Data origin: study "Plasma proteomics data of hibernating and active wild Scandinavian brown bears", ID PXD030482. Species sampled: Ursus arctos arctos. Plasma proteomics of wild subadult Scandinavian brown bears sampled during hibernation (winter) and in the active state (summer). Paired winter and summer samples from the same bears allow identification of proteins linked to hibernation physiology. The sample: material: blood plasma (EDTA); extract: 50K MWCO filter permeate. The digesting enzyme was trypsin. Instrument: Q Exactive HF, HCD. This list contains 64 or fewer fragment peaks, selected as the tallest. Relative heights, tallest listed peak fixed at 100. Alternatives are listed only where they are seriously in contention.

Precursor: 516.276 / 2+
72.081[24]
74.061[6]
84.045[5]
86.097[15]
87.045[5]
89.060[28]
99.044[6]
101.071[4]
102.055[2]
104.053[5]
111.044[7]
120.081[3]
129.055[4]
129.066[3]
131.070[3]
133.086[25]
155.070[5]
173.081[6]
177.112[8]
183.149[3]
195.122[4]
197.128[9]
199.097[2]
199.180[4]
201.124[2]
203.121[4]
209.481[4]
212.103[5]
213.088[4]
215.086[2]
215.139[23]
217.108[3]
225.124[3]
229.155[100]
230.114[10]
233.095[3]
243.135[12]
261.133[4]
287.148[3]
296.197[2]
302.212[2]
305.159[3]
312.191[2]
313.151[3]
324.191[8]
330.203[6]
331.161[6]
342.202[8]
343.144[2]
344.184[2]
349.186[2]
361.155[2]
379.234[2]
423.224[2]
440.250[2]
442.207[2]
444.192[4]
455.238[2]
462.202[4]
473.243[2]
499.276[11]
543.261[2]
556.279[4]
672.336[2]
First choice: EIVMTQTPL, secure
Elemental formula: C45H78N10O15S
Calculated monoisotopic mass: 1030.5369 Da
Cleavages seen: 5 of 8
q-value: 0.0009
Neutral mass: 1030.537 Da
Order taken from the database: E1-I2, T5-Q6, P8-L9
Peak annotations: y2+ = 229.155; y3+ = 330.203; b2+ = 243.135; b3+ = 342.202; b4+ = 473.243; y3-H2O+ = 312.191; y4-H2O+ = 440.250; y6-H2O+ = 672.336; b2-H2O+ = 225.124; b3-H2O+ = 324.191; b5-H2O+ = 556.279; a1+ = 102.055; a2+ = 215.139; internal TQ-H2O = 212.103; internal MT-H2O = 215.086; internal TQ = 230.114; internal MT = 233.095; internal TQT-H2O = 313.151; internal TQT = 331.161; internal MTQ-H2O = 343.144; internal MTQ = 361.155; internal MTQT = 462.202; V immonium = 72.081; T immonium = 74.061; E-H2O immonium = 84.045; L/I immonium = 86.097; Q immonium = 101.071; M immonium = 104.053